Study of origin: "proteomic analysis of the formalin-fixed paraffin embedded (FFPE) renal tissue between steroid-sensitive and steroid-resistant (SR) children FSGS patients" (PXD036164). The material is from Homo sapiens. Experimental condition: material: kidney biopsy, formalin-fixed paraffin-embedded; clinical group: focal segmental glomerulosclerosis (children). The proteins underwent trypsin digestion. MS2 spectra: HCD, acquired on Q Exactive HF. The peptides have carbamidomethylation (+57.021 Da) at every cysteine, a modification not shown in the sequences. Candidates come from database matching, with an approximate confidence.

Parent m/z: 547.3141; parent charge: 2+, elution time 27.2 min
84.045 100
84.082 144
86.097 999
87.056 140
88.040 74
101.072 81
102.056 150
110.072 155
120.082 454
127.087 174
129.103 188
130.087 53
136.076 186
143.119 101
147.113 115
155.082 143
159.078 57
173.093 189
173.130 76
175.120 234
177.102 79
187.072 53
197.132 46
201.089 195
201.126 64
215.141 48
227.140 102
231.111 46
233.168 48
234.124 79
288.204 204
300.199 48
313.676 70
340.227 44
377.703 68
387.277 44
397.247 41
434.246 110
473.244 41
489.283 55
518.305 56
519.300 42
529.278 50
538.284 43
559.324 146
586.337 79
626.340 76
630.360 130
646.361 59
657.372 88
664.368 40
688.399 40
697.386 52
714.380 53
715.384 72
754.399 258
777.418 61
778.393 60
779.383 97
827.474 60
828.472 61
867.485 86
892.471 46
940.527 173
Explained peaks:
175.12	y1
489.28	y4
626.34	y5
313.68	y5^2
697.39	y6
754.40	y7
377.70	y7^2
867.49	y8
434.25	y8^2
227.14	b2
340.23	b3
397.25	b4
86.10	imm(L/I)
87.06	imm(N)
110.07	imm(H)
Candidates, best first:
* [Formyl]-VVLGAHNLSR | good
PTMs: formylation on the N-terminus | Formula: C47H80N16O14 | Intensity explained: 34% | Bond coverage: 6 of 9 | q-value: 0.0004 | Protein: Neutrophil elastase (ELANE, P08246) | Position in protein: 82-91 | Protein's organism: Homo sapiens | Order not shown by the fragments: V1-V2, N7-S9